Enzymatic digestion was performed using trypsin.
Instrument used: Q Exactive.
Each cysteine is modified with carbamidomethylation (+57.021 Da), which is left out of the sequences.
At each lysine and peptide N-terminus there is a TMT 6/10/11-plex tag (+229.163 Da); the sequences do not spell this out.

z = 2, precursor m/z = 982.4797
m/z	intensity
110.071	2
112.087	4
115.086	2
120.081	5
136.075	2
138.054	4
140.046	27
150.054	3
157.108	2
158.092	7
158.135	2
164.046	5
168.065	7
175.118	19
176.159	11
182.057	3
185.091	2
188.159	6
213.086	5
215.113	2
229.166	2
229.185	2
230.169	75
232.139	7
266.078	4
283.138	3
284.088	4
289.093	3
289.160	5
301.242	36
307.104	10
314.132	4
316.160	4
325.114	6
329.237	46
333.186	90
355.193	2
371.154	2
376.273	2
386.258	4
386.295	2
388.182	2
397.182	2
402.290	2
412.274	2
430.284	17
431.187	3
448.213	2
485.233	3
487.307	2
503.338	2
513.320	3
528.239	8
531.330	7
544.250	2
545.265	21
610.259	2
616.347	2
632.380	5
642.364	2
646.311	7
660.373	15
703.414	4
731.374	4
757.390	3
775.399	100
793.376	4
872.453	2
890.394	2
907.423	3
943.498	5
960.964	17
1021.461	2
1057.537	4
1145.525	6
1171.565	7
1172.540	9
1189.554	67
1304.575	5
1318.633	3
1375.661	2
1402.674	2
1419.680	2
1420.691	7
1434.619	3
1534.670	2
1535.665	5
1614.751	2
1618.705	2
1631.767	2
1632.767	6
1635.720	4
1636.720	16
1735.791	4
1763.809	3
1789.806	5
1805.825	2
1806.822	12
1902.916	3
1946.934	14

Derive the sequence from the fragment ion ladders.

Precursor m/z 982.4797 at 2+ works out to 1962.945 Da neutral mass.

y series (read from the C-terminus; start 19.018, water plus a proton):
y1 175.118: +156.100 = R
y2 232.139: +57.021 = G
y3 333.186: +101.047 = T
y4 448.213: +115.027 = D
y5 545.265: +97.052 = P
y6 646.311: +101.046 = T
y7 793.376: +147.065 = F
y8 907.423: +114.047 = N
y9 1021.461: +114.038 = N
y11 1189.554: +168.093 = possibly A + P
y12 1304.575: +115.021 = D
y14 1534.670: +230.095 = possibly E + T, or M + V
y15 1635.720: +101.050 = T
Spacing between the final y ion and MH+: 328.23 = V with the terminal +229.16

b fragments, read from the N-terminus, starting with one proton (1.007):
b1 329.237: +328.230 = V with the terminal +229.16
b2 430.284: +101.047 = T
b3 531.330: +101.046 = T
b4 660.373: +129.043 = E
b5 775.399: +115.026 = D
b6 872.453: +97.054 = P
b8 1057.537: +185.084 = possibly A + N, or G + Q
b9 1171.565: +114.028 = N
b10 1318.633: +147.068 = F
b11 1419.680: +101.047 = T
b13 1631.767: +212.087 = possibly D + P
Remaining mass between the last b ion and MH+ - H2O: 314.17 = residues not identified by this step

From b 872.453, y 1021.461 and the neutral mass: 71.05 = A

The peptide matched here is VTTEDPANNFTPDTGR; its mass is calculated as 1962.949 Da.

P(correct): 99%
Fragment annotation:
| m/z | ion |
|---|---|
| 112.087 | R-NH3 immonium |
| 120.081 | F immonium |
| 157.108 | y1-H2O+ |
| 158.092 | y1-NH3+ |
| 175.118 | y1+ |
| 185.091 | int(DP-CO) |
| 213.086 | int(DP) |
| 215.113 | y2-NH3+ |
| 230.169 | cleaved tag |
| 232.139 | y2+ |
| 283.138 | int(PAN) |
| 301.242 | a1+ |
| 314.132 | int(TPD) |
| 316.160 | y3-NH3+ |
| 329.237 | b1+ |
| 333.186 | y3+ |
| 371.154 | int(PDTG) |
| 397.182 | int(PANN) |
| 402.290 | a2+ |
| 412.274 | b2-H2O+ |
| 430.284 | b2+ |
| 431.187 | y4-NH3+ |
| 448.213 | y4+ |
| 503.338 | a3+ |
| 513.320 | b3-H2O+ |
| 528.239 | y5-NH3+ |
| 531.330 | b3+ |
| 544.250 | int(PANNF) |
| 545.265 | y5+ |
| 632.380 | a4+ |
| 642.364 | b4-H2O+ |
| 646.311 | y6+ |
| 660.373 | b4+ |
| 757.390 | b5-H2O+ |
| 775.399 | b5+ |
| 793.376 | y7+ |
| 872.453 | b6+ |
| 890.394 | y8-NH3+ |
| 907.423 | y8+ |
| 1021.461 | y9+ |
| 1057.537 | b8+ |
| 1171.565 | b9+ |
| 1189.554 | y11+ |
| 1304.575 | y12+ |
| 1318.633 | b10+ |
| 1402.674 | b11-NH3+ |
| 1419.680 | b11+ |
| 1534.670 | y14+ |
| 1614.751 | b13-NH3+ |
| 1631.767 | b13+ |
| 1635.720 | y15+ |